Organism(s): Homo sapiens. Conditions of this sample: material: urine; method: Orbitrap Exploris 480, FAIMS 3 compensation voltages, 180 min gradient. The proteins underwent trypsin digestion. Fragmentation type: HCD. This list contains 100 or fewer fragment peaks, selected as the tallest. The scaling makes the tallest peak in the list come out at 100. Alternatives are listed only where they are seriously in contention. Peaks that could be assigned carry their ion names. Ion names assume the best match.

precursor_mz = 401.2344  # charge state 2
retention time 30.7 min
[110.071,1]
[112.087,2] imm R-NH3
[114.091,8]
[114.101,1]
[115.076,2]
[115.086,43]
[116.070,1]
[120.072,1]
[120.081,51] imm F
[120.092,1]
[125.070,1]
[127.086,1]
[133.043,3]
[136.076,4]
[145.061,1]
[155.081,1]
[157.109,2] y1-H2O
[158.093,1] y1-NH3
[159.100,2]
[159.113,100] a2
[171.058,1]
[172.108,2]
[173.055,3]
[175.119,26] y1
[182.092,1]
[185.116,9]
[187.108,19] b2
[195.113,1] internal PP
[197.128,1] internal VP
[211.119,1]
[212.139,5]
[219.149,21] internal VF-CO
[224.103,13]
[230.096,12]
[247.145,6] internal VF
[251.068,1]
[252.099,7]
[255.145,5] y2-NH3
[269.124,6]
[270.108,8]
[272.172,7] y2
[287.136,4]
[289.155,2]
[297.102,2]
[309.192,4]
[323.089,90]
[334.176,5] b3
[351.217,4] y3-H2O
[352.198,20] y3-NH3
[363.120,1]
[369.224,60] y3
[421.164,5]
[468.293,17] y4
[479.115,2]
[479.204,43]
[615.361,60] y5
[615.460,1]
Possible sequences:
1. SVFVPPR - 0.98
Modified residues: none | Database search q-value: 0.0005 | Observed mass: 800.454 Da | Termini: one end was not made by the enzyme